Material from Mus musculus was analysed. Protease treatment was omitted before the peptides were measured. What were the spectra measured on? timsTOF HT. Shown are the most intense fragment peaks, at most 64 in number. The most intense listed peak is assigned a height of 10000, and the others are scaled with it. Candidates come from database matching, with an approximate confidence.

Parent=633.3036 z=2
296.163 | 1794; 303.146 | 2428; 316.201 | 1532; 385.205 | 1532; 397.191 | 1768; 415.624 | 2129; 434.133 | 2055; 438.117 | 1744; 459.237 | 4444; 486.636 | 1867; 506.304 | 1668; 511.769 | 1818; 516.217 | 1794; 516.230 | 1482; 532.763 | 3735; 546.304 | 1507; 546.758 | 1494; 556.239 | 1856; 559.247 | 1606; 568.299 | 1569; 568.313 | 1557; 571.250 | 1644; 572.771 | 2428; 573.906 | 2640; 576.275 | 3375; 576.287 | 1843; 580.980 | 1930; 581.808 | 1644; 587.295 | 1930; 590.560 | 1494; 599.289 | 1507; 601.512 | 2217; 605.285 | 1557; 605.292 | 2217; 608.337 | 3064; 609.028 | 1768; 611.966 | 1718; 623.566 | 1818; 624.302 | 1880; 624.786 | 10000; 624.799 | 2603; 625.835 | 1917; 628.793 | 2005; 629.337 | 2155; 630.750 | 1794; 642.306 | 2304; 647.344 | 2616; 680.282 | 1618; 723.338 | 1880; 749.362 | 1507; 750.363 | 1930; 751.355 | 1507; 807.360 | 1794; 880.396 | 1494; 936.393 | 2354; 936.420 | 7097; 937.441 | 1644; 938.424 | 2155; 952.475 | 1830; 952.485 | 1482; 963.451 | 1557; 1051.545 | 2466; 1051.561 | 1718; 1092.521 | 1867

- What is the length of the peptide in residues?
  11 residues.

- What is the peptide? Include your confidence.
    NSKGEYQGVFH	0.99

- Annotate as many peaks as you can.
  y2 at 303.146, y4 at 459.237, y5 at 587.295, y6 at 750.363, y8 at 936.420, y9 2+ at 532.763, y10 2+ at 576.275, b7 at 807.360, b9 at 963.451, b10-H2O at 1092.521, b10-H2O 2+ at 546.758, p-H2O 2+ at 624.302, p-NH3 2+ at 624.786, p-H2O 2+ isotope at 624.799

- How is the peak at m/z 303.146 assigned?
  m/z 303.146 is assigned as y2, that is, the last 2 residues (FH), charge 1+.

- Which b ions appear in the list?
  b7 and b9.